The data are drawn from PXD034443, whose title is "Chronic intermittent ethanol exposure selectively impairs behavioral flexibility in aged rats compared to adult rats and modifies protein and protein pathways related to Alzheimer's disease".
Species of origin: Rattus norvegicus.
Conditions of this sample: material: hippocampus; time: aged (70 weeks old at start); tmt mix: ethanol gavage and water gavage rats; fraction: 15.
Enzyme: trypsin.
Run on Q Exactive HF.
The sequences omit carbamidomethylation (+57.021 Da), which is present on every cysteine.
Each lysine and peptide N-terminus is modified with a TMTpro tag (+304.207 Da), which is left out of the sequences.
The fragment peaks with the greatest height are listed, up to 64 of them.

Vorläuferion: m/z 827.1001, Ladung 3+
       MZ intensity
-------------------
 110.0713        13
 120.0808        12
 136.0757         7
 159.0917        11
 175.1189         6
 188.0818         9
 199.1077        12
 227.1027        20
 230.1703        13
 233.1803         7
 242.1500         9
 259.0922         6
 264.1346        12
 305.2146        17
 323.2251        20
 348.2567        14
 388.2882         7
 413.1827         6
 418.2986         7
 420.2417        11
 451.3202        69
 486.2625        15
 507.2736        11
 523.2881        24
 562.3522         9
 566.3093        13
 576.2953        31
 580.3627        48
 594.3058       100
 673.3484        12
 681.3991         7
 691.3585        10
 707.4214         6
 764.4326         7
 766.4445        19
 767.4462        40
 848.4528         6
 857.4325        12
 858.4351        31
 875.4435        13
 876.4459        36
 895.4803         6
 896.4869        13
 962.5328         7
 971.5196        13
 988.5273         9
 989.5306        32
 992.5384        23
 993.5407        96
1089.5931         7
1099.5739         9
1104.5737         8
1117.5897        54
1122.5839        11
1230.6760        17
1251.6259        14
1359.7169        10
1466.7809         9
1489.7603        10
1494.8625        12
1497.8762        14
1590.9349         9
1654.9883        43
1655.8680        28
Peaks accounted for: {"immonium W": 159.0917, "cleaved tag": 305.2146, "PEW internal": 413.1827, "b1": 420.2417, "y1": 451.3202, "b2": 507.2736, "PPSLQ internal": 523.2881, "y2-H2O": 562.3522, "a3": 566.3093, "b3-H2O": 576.2953, "y2": 580.3627, "b3": 594.3058, "b4-H2O": 673.3484, "b4": 691.3585, "y3": 766.4445, "b6-H2O": 857.4325, "b6": 875.4435, "y4": 895.4803, "b7": 988.5273, "y5": 992.5384}
Candidates, best first: {"DSSPPSLQIEEPEWEK": "99%"}
Elemental formula: C98[13C]14H173N21[15N]4O37 | Error: +0.4 ppm | Matched intensity: 38% | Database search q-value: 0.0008 | Source protein: Protein FAM234B (Fam234b, D3ZWJ9) | Residues: 354-369 | Protein's organism: Rattus norvegicus | Neutral mass: 2478.278 Da | Order taken from the database: P5-S6, Q8-E11